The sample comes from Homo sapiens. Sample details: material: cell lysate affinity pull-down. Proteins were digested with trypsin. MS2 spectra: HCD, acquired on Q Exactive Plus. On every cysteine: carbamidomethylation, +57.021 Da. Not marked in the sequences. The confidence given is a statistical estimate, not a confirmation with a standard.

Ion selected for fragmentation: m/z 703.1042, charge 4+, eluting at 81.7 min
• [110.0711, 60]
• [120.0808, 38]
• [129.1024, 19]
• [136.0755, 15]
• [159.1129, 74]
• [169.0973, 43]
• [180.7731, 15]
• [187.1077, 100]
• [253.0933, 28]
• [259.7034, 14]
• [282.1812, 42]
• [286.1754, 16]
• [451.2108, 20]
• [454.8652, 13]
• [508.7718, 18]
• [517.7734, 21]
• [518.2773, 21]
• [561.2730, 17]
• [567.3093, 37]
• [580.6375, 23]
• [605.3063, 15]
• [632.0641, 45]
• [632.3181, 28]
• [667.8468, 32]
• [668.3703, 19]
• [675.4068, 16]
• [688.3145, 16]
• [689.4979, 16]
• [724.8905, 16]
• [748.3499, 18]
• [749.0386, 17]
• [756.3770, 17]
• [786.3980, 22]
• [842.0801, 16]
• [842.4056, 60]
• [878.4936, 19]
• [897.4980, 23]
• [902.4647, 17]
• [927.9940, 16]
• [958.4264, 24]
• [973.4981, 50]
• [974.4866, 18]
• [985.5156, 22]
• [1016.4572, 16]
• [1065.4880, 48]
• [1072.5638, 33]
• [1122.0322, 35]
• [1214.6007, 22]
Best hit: SVVPALITLLQMEHNFDIMNHACR
How sure: 90%
PTMs: only the fixed ones
Elemental formula: C122H197N35O35S3
Precursor error: +0.1 ppm
Cleavages seen: 7 of 23
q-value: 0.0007
Protein: E3 ubiquitin-protein ligase TRIP12 (TRIP12, Q14669)
Taxon: Homo sapiens
Order taken from the database: S1-V2, P4-L6, T8-L9, L10-F16, I18-R24
Peak annotations:
m/z 110.0711: imm. H
m/z 120.0808: imm. F
m/z 159.1129: a2
m/z 169.0973: b2-H2O
m/z 187.1077: b2
m/z 282.1812: int PAL
m/z 286.1754: b3
m/z 451.2108: y7++
m/z 748.3499: y18+++
m/z 842.0801: y21+++
m/z 897.4980: b16++
m/z 958.4264: y15++
m/z 1016.4572: y8
m/z 1065.4880: y17++
m/z 1122.0322: y18++